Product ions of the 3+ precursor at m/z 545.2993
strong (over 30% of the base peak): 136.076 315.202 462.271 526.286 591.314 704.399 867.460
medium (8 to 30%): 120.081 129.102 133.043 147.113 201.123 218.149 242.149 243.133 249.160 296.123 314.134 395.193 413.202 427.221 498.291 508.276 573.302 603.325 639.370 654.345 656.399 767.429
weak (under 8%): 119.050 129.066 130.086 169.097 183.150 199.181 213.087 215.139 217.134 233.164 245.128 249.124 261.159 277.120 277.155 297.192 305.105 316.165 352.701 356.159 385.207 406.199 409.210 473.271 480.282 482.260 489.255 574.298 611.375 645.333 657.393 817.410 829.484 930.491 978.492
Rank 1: IPDTVLQYIEFPAK, probability 0.99
Modifications: none | Elemental formula: C78H120N16O22 | Explained intensity: 87% | Cleavages seen: 10 of 13 | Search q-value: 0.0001 | Protein: Regucalcin (PSYICH_LOCUS8466, A0A9P0CXQ7) | Residues: 240-253 | Protein's organism: Psylliodes chrysocephalus | Precursor neutral mass: 1632.876 Da | Residues whose order the peaks leave open: I1-T4
Assigned peaks:
y3 315.202
Y immonium 136.076
b5 526.286
y5 591.314
y4 462.271
y6 704.399
y7 867.460
b7 767.429
b6 639.370
F immonium 120.081
internal PDTV 413.202
y1 147.113
b5-H2O 508.276
a5 498.291
internal YI-CO 249.160
y5-H2O 573.302
internal PDT 314.134
internal PDTVLQ 654.345
internal LQ 242.149
y1-H2O 129.102
internal PDT-H2O 296.123
internal IE 243.133
y2 218.149
b4 427.221
y2-NH3 201.123
b4-H2O 409.210
internal PA 169.097
internal YIE 406.199
internal YI 277.155
a6 611.375
y1-NH3 130.086
internal PD 213.087
y3-H2O 297.192
internal IE-CO 215.139
y8-NH3 978.492
internal FP-CO 217.134
y8-H2O^2 489.255
b8 930.491
internal FP 245.128
internal EF-CO 249.124
internal EF 277.120
a2 183.150
internal FPA 316.165
y6^2 352.701

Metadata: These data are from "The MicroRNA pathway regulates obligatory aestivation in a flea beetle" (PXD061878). Sample organism: Psylliodes chrysocephalus. The peptides come from proteins digested with trypsin. Instrument: Q Exactive, HCD.